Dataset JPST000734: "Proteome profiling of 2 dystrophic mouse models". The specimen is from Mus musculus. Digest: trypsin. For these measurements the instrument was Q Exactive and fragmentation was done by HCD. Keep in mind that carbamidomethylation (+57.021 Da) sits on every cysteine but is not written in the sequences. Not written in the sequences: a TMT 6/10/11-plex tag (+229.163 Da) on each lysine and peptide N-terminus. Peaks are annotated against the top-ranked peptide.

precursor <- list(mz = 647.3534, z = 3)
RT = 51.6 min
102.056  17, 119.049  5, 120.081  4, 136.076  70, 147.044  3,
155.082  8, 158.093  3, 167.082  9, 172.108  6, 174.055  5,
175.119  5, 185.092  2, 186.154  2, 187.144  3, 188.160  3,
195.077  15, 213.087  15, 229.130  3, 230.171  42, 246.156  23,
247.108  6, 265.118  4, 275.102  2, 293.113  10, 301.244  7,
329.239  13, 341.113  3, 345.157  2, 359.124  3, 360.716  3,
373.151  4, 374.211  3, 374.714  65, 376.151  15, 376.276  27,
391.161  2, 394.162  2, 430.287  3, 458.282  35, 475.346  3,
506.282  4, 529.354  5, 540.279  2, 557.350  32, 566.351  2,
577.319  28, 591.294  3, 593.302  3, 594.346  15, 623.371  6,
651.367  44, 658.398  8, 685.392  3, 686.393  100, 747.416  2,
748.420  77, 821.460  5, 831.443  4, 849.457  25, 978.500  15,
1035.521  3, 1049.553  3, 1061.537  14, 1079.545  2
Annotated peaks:
376.276,y1 +K
594.346,y2 +W[Dioxidation]
651.367,y3 +G
748.420,y4 +P
374.714,y4 2+
329.239,b1 +V
458.282,b2 +E
557.350,b3 +V
686.393,b4 +E
849.457,b5 +Y
978.500,b6 +E
1079.545,b7 +T
577.319,y2-NH3
831.443,b5-H2O
1061.537,b7-H2O
301.244,a1
430.287,a2
529.354,a3
658.398,a4
821.460,a5
155.082,internal-PG
265.118,internal-EY-CO
275.102,internal-EY-H2O
293.113,internal-EY
373.151,internal-PGW[Dioxidation]
376.151,internal-YET-H2O
394.162,internal-YET
102.056,imm(E)
136.076,imm(Y)
230.171,tag ion
Peptide matches:
1. VEVEYETLPGW[Dioxidation]K: 90%
Modifications: dioxidation on W11; Mass error: +2.0 ppm; Explained intensity: 81%; Backbone bonds with an ion: 11 of 11; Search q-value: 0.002; Protein match: Adenylosuccinate synthetase isozyme 1 (Adss1, P28650); Protein's organism: Mus musculus; Measured neutral mass: 1939.038 Da